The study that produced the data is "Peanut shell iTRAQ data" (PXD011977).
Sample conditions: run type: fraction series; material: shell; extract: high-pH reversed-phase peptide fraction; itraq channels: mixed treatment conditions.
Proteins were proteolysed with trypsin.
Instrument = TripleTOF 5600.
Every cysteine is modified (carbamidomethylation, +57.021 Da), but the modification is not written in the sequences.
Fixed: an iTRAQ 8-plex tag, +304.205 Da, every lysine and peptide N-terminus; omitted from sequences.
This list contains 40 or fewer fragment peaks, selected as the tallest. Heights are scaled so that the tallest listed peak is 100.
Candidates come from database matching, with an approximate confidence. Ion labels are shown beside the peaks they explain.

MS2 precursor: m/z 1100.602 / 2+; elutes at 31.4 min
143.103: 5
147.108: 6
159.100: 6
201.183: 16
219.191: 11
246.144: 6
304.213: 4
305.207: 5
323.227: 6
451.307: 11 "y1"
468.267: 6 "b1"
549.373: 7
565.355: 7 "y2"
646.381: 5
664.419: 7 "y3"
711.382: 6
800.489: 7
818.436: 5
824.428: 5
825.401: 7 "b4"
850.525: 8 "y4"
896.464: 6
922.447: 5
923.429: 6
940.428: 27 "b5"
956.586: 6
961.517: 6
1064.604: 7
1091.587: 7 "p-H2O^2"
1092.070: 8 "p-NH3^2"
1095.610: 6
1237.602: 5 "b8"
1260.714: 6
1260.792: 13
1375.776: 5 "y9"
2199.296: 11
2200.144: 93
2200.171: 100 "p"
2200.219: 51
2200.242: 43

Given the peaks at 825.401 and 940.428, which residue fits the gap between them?
Between the peaks lies a gap of 115.027, matching aspartate (D), for which the residue mass is 115.027.

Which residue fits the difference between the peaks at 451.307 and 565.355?
Gap: 114.048 | Match: asparagine (N) | Residue mass: 114.043

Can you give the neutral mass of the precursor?
2199.189 Da. Working: subtract the proton mass 1.00728 from the m/z, then multiply by 2.

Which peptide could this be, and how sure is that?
{"YNQDDPVTLWVNK": 0.99}

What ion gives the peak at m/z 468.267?
m/z 468.267 is labelled b1, which refers to the first residue (Y), charge 1+.

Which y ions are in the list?
y1, y2, y3, y4 and y9.

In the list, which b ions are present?
b1, b4, b5 and b8.